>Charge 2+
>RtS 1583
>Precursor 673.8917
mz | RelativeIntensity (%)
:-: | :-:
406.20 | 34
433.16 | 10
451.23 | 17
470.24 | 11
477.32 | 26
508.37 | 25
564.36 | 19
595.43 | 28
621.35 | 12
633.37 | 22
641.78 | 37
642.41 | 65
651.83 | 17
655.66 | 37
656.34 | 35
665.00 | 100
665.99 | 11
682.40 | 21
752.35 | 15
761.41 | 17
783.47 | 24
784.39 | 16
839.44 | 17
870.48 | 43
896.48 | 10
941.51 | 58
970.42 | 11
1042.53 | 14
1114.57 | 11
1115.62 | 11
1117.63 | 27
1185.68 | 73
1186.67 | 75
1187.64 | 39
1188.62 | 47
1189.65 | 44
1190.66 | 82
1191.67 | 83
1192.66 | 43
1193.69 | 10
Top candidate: (tmtpro)-TASTSSGK(tmtpro)
Chance of being right: 0.99
Could also be: -
PTMs: a TMTpro tag on the N-terminus and a TMTpro tag on K8 | Monoisotopic mass: 1345.7698 Da | Precursor mass error: -0.7 ppm | Explained intensity: 34% | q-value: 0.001 | Protein: G protein-regulated inducer of neurite outgrowth 1 (Gprin1, A0A8I6AJM0) | Residues: 494-501 | Measured neutral mass: 1345.769 Da | Order taken from the database: none
What each peak is: [(451.23, "y1"), (508.37, "y2"), (595.43, "y3"), (682.40, "y4"), (783.47, "y5"), (870.48, "y6"), (941.51, "y7"), (406.20, "b1"), (477.32, "b2"), (564.36, "b3"), (752.35, "b5"), (839.44, "b6"), (896.48, "b7"), (665.00, "parent-H2O^2")]

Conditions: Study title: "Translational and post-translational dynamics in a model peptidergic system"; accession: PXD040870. The biological source of the sample is Rattus norvegicus. The sample: strain: Sprague Dawley; material: supraoptic nucleus (neuronal cell bodies); group: treatments mixed within TMT plex: control and 48 h water deprivation; fraction: 13. Proteolytic enzyme: trypsin. MS2 spectra: CID, acquired on Orbitrap Fusion Lumos. Expect fragment mass errors of up to 0.5 m/z.